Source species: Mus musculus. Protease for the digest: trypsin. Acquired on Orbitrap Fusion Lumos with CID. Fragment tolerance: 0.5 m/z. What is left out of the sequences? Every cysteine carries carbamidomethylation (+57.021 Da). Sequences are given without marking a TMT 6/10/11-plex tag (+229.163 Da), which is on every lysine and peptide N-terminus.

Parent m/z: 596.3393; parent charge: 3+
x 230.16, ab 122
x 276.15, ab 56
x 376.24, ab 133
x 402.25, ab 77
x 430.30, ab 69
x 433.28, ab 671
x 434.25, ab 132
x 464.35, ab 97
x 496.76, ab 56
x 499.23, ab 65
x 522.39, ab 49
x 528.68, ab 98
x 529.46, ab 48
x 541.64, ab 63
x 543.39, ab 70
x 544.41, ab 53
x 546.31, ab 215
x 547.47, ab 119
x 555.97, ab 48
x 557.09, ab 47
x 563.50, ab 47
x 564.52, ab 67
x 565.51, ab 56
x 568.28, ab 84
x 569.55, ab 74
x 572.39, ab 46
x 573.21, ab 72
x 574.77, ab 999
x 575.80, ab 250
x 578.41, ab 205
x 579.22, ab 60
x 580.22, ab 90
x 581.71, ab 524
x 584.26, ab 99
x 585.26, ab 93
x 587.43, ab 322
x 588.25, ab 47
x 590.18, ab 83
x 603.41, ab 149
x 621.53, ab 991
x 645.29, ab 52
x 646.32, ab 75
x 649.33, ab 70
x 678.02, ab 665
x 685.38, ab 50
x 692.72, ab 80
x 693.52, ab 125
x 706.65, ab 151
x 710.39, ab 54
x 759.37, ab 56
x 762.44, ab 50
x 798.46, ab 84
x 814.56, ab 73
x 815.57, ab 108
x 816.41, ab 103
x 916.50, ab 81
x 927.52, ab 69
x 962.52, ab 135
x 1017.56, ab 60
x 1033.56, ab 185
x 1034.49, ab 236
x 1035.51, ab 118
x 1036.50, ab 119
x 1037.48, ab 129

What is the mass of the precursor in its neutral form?
1785.996 Da, calculated as (m/z − 1.00728) × 3.

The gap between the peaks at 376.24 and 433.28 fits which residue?
They sit 57.04 apart, and that matches glycine (G) (residue mass 57.02).

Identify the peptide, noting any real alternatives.
QQQALEEQGLGK (99%)

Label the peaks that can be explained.
376.24 = y1+; 433.28 = y2+; 434.25 = y2+ iso1; 464.35 = b6++; 528.68 = b7++; 546.31 = y3+; 578.41 = y9-H2O++; 587.43 = y9++; 603.41 = y4+; 621.53 = b9++; 678.02 = b10++; 685.38 = b4+; 706.65 = b11++ or y11-H2O++; 798.46 = b5+; 927.52 = b6+

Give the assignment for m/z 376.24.
Identity of m/z 376.24: y1+ - the last residue (K), charge 1+.

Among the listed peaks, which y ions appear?
y1, y2, y3, y4 and y9.

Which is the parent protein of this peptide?
Calmodulin-regulated spectrin-associated protein 1 (Camsap1, A2AHC3), residues 1330 to 1341.

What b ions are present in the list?
b4, b5, b6, b7, b9 and b10.